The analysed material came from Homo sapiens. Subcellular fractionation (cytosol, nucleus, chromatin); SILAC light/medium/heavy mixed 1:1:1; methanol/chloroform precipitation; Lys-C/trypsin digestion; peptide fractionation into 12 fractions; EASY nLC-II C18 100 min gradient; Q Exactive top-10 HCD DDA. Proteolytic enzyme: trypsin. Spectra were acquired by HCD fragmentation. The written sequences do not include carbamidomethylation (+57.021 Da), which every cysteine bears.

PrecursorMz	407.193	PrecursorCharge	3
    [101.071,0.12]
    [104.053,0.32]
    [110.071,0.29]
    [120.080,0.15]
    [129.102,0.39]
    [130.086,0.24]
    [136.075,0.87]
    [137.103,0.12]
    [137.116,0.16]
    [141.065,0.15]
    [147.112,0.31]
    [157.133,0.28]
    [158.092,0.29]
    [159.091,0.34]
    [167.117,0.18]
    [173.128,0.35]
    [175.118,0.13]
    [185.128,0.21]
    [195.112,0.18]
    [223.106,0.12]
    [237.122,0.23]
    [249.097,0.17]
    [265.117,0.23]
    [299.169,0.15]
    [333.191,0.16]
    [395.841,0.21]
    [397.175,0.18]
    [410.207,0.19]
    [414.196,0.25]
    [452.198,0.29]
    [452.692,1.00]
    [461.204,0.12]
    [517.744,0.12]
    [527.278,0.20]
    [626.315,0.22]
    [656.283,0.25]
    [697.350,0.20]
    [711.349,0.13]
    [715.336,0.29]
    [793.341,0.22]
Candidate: NALQHCYWK (almost certain, 99%)
Mods: only the fixed ones
Matched intensity: 55%
Bonds covered: 6 of 8
Protein match: Lymphoid-specific helicase (HELLS, Q9NRZ9)
Protein's organism: Homo sapiens
Residues the ladder does not order: N1-A2, C6-Y7
Peak labels: immonium Q = 101.07, immonium H = 110.07, y1-H2O = 129.10, y1-NH3 = 130.09, immonium Y = 136.08, y1 = 147.11, internal AL-CO = 157.13, a2 = 158.09, immonium W = 159.09, internal AL = 185.13, b3 = 299.17, y2 = 333.19, y5²⁺ = 397.18, y6-NH3²⁺ = 452.69, y6²⁺ = 461.20, y7²⁺ = 517.74, y4 = 656.28, y5 = 793.34